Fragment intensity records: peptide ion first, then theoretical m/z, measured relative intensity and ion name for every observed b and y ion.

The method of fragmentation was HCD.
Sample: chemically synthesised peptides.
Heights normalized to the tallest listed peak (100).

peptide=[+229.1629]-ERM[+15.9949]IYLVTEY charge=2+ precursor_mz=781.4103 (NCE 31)
- [182.081, 25] <y1>
- [311.124, 10] <y2>
- [359.213, 8] <b1>
- [412.171, 19] <y3>
- [469.752, 32] <b5^2>
- [511.240, 6] <y4>
- [515.314, 6] <b2>
- [526.294, 71] <b6^2>
- [575.828, 86] <b7^2>
- [626.352, 71] <b8^2>
- [690.873, 100] <b9^2>
- [775.433, 5] <b4>
- [938.497, 16] <b5>
- [1051.581, 43] <b6>
- [1150.649, 52] <b7>
- [1251.697, 13] <b8>
- [1380.740, 6] <b9>

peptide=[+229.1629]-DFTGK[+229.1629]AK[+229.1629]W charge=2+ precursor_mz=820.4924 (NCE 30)
- [345.197, 37] <b1>
- [492.266, 9] <b2>
- [495.829, 2] <y4^2>
- [504.300, 3] <b5^2>
- [524.339, 9] <y5^2>
- [539.818, 4] <b6^2>
- [562.355, 12] <y2>
- [574.863, 7] <y6^2>
- [593.313, 9] <b3>
- [633.392, 14] <y3>
- [648.397, 100] <y7^2>
- [650.335, 2] <b4>
- [718.447, 59] <b7^2>
- [990.650, 2] <y4>
- [1007.593, 9] <b5>
- [1047.672, 8] <y5>
- [1078.630, 7] <b6>
- [1148.719, 5] <y6>
- [1295.788, 11] <y7>

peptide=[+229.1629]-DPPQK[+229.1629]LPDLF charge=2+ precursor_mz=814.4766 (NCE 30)
- [279.170, 1] <y2>
- [345.197, 92] <b1>
- [442.250, 3] <b2>
- [491.250, 7] <y4>
- [512.813, 15] <b5^2>
- [569.355, 50] <b6^2>
- [593.855, 4] <y8^2>
- [604.334, 2] <y5>
- [617.882, 1] <b7^2>
- [642.382, 45] <y9^2>
- [667.361, 3] <b4>
- [675.395, 100] <b8^2>
- [731.937, 23] <b9^2>
- [961.592, 3] <y6>
- [1024.619, 2] <b5>
- [1089.651, 1] <y7>
- [1137.703, 4] <b6>
- [1186.703, 3] <y8>
- [1283.756, 45] <y9>

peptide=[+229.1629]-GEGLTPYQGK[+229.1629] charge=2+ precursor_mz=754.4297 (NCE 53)
- [287.192, 40] <b1>
- [376.276, 14] <y1>
- [416.234, 67] <b2>
- [433.297, 21] <y2>
- [473.256, 100] <b3>
- [561.356, 8] <y3>
- [586.340, 30] <b4>
- [687.387, 7] <b5>
- [724.419, 3] <y4>
- [821.472, 3] <y5>

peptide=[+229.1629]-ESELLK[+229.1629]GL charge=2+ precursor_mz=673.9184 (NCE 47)
- [359.213, 36] <b1>
- [446.245, 23] <b2>
- [546.381, 22] <y3>
- [575.287, 100] <b3>
- [579.860, 3] <b6^2>
- [608.371, 1] <b7^2>
- [659.465, 11] <y4>
- [688.371, 56] <b4>
- [772.549, 5] <y5>
- [801.456, 20] <b5>
- [901.592, 2] <y6>
- [988.624, 4] <y7>

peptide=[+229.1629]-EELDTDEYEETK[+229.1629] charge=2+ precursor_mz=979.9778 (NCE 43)
- [359.213, 90] <b1>
- [376.276, 45] <y1>
- [477.323, 41] <y2>
- [488.255, 100] <b2>
- [601.339, 24] <b3>
- [606.366, 19] <y3>
- [716.366, 70] <b4>
- [735.409, 10] <y4>
- [817.414, 6] <b5>
- [898.472, 6] <y5>
- [932.441, 48] <b6>
- [1027.515, 5] <y6>
- [1061.484, 17] <b7>
- [1142.542, 2] <y7>
- [1224.547, 4] <b8>
- [1243.589, 3] <y8>
- [1353.589, 4] <b9>
- [1358.616, 2] <y9>
- [1482.632, 2] <b10>

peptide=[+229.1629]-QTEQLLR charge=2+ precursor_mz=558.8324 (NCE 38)
- [175.119, 100] <y1>
- [288.203, 7] <y2>
- [358.229, 22] <b1>
- [401.287, 3] <y3>
- [459.276, 13] <b2>
- [529.346, 21] <y4>
- [588.319, 37] <b3>
- [658.388, 6] <y5>
- [716.378, 62] <b4>
- [759.436, 19] <y6>
- [829.462, 43] <b5>
- [942.546, 16] <b6>

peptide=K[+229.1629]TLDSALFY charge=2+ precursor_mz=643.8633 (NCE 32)
- [182.081, 10] <y1>
- [329.150, 34] <y2>
- [344.216, 3] <b4^2>
- [387.732, 5] <b5^2>
- [423.250, 24] <b6^2>
- [459.313, 7] <b2>
- [479.792, 7] <b7^2>
- [572.397, 7] <b3>
- [687.424, 26] <b4>
- [774.456, 10] <b5>
- [845.493, 100] <b6>
- [958.577, 70] <b7>
- [1105.646, 3] <b8>